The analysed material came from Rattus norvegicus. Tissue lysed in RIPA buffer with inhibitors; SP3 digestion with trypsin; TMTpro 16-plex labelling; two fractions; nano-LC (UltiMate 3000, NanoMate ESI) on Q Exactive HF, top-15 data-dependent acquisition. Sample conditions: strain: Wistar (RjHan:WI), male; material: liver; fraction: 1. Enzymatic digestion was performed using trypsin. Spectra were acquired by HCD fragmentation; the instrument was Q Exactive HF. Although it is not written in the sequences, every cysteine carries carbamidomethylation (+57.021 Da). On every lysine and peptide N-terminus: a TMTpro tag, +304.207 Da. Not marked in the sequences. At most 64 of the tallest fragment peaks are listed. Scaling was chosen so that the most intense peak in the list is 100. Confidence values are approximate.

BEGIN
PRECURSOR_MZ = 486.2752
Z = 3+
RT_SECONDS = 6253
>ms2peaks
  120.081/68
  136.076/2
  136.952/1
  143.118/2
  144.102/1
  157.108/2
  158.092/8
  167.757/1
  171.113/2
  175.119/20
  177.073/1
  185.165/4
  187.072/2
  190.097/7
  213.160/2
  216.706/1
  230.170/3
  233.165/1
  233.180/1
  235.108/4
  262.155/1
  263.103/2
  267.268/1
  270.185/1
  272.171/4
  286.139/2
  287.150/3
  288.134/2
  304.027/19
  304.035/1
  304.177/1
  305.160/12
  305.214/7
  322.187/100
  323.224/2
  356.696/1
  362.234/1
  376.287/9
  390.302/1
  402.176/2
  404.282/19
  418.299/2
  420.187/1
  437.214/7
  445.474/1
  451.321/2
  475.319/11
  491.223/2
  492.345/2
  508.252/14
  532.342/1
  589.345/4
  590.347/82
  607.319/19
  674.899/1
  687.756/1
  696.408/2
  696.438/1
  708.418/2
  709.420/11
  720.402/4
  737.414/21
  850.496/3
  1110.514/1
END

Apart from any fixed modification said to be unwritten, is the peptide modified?
None to report.

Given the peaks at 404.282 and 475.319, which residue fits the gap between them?
With a residue mass of 71.037, alanine (A) matches the gap of 71.037.

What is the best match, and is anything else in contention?
VADFLVADFR
Chance of being right: 99%

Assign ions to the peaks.
immonium F (120.081) | internal VA-CO (143.118) | y1-H2O (157.108) | y1-NH3 (158.092) | internal VA (171.113) | y1 (175.119) | internal LV-CO (185.165) | internal AD (187.072) | internal LV (213.160) | internal DF-CO (235.108) | internal DF (263.103) | internal VAD (286.139) | y2-H2O (304.177) | y2-NH3 (305.160) | tag ion (305.214) | y2 (322.187) | a1 (376.287) | b1 (404.282) | y3-NH3 (420.187) | y3 (437.214) | b2 (475.319) | y4-NH3 (491.223) | y4 (508.252) | b3 (590.347) | y5 (607.319) | a4 (709.420) | y6 (720.402) | b4 (737.414) | b5 (850.496)